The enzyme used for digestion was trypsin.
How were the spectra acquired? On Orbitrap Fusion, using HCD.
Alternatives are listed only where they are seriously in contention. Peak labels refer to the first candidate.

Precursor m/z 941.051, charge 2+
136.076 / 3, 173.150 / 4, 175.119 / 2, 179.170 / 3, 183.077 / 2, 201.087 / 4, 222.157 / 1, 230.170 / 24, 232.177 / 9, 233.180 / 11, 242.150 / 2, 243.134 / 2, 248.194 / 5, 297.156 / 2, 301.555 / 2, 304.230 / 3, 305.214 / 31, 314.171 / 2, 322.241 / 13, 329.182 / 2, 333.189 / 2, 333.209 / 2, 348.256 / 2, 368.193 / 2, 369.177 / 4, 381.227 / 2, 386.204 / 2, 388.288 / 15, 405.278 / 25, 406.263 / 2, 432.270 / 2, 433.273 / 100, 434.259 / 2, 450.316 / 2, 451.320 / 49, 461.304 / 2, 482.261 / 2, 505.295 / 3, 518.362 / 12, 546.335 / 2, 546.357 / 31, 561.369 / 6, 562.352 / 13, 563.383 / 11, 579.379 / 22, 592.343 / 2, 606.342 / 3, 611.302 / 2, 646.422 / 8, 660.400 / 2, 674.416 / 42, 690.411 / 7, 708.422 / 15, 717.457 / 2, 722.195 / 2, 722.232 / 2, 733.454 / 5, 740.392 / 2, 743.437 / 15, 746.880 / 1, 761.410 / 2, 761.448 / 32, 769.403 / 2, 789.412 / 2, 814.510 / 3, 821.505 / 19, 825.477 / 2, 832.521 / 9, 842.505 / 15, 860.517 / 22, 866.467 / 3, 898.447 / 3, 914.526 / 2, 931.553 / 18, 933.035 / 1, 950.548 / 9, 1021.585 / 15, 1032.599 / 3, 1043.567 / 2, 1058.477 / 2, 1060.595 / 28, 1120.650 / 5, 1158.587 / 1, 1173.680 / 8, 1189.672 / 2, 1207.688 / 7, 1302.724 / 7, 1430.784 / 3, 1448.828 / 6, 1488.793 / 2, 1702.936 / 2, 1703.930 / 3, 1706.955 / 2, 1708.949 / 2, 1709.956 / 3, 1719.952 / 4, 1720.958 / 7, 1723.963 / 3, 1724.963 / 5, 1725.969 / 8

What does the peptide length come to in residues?
11 residues.

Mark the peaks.
m/z 433.273: b1
m/z 451.320: y1
m/z 674.416: b3
m/z 761.448: b4
m/z 305.214: cleaved tag
m/z 546.357: b2
m/z 1060.595: b7
m/z 405.278: a1
m/z 579.379: y2
m/z 860.517: b5
m/z 821.505: y4
m/z 931.553: b6
m/z 1021.585: y6
m/z 743.437: b4-H2O
m/z 842.505: b5-H2O
m/z 708.422: y3
m/z 562.352: y2-NH3
m/z 518.362: a2
m/z 950.548: y5
m/z 832.521: a5
m/z 1173.680: b8
m/z 646.422: a3
m/z 1302.724: b9
m/z 1207.688: y8
m/z 690.411: y3-H2O
m/z 1448.828: y10
m/z 561.369: y2-H2O
m/z 733.454: a4
m/z 1120.650: y7
m/z 201.087: internal AE
m/z 1032.599: a7
m/z 1430.784: b10
m/z 314.171: internal AEL
m/z 1189.672: y8-H2O
m/z 386.204: internal QSVA
m/z 914.526: b6-NH3
m/z 242.150: internal LQ
m/z 183.077: internal AE-H2O
m/z 1043.567: b7-NH3
m/z 329.182: internal LQS
m/z 243.134: internal EL

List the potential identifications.
(+304.21)-QLQSVAELEQK(+304.21)
Conf.: 99%
Could also be: none